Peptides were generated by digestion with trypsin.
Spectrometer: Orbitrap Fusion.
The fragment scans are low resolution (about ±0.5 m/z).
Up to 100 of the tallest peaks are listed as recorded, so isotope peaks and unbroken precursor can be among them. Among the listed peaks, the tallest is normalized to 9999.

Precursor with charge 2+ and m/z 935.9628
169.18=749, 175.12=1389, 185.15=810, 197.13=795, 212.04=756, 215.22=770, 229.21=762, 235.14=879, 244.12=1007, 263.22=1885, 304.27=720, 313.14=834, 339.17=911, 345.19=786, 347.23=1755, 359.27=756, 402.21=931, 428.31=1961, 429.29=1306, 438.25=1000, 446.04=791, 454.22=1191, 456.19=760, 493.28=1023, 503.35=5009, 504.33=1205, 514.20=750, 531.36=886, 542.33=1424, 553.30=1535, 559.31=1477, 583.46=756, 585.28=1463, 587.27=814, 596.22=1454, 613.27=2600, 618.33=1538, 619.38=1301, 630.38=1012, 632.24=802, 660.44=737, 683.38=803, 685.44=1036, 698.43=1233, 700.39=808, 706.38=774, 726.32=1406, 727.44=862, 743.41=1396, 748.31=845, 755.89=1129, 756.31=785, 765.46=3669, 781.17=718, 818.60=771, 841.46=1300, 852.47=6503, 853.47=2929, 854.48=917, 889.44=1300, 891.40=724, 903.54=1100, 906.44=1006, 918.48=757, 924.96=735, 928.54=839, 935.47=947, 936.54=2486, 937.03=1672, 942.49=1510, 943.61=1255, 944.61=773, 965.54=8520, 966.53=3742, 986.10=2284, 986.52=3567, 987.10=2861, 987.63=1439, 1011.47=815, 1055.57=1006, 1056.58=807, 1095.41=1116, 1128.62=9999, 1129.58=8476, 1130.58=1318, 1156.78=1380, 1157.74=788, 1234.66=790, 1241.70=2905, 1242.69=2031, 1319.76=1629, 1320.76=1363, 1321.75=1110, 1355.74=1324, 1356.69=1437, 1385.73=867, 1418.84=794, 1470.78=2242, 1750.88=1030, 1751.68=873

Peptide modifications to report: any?
Yes. Present: carbamidomethylation on C4.

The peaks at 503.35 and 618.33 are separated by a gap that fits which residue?
The spacing of 114.98 matches aspartate (D), whose residue mass is 115.03.

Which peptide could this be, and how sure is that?
LAGC(cam)NNLYLSFDGVTAR
Confidence: 99%
Lower-ranked matches: none close

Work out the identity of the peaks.
y_10 1128.62 | y_9 965.54 | y_10 13C 1129.58 | y_8 852.47 | y_5 503.35 | y_9 13C 966.53 | y_7 765.46 | y_8 13C 853.47 | y_11 1241.70 | b_6-17 613.27 | y_11 13C 1242.69 | y_4-18 428.31 | y_3 347.23 | y_6 618.33 | b_7-17 726.32 | b_7 743.41 | y_1 175.12 | y_12 1355.74 | b_8-17 889.44 | y_5 13C 504.33 | b_6 630.38 | b_8 906.44 | b_4 402.21 | b_7-17 13C 727.44 | b_2 185.15 | y_2-17 229.21

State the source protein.
Radical SAM domain protein (Nmar_0115, A9A154), residues 218 to 234.

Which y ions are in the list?
y1, y3, y5, y6, y7, y8, y9, y10, y11 and y12.

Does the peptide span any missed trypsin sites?
The peptide contains none.